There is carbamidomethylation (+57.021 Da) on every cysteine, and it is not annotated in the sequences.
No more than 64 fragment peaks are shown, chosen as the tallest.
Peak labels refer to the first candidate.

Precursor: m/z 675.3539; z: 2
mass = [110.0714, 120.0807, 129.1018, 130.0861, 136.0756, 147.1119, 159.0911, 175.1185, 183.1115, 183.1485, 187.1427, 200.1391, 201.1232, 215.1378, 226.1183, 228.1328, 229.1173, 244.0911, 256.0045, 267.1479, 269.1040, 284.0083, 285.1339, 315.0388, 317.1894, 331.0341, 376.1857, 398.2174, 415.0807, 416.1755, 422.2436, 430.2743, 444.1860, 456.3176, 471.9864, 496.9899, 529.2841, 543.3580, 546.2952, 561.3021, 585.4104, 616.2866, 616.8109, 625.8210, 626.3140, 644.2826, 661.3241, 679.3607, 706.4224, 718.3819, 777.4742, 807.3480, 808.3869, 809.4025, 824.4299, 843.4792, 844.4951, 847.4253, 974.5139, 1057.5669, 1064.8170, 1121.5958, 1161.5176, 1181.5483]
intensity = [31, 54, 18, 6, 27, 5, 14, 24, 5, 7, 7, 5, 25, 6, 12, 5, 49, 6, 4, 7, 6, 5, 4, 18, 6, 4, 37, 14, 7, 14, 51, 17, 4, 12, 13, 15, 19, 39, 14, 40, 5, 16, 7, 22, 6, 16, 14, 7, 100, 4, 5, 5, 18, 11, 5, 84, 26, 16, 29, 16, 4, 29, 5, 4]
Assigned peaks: 175.1185 [y(1)]; 317.1894 [y(3)]; 430.2743 [y(4)]; 543.3580 [y(5)]; 706.4224 [y(6)]; 843.4792 [y(7)]; 422.2436 [y(7)++]; 974.5139 [y(8)]; 1121.5958 [y(9)]; 561.3021 [y(9)++]; 625.8210 [y(10)++]; 229.1173 [b(2)]; 376.1857 [b(3)]; 644.2826 [b(5)]; 807.3480 [b(6)]; 616.8109 [y(10)-H2O++]; 201.1232 [a(2)]; 616.2866 [a(5)]; 269.1040 [internal-MH]; 416.1755 [internal-FMH]; 110.0714 [Imm-H]; 120.0807 [Imm-F]; 136.0756 [Imm-Y]
Assignment: VEFMHYIIAAR [high, 99%]
Modified residues: none
Chemical formula: C63H96N16O15S
Precursor error: -2.2 ppm
Matched intensity: 65%
Backbone bonds with an ion: 9 of 10
Protein match: Pescadillo homolog (PES1, O00541)
Protein positions: 166-176
Taxon: Homo sapiens
Residues whose order the peaks leave open: none

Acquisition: organism=Homo sapiens. The fragmentation method was HCD.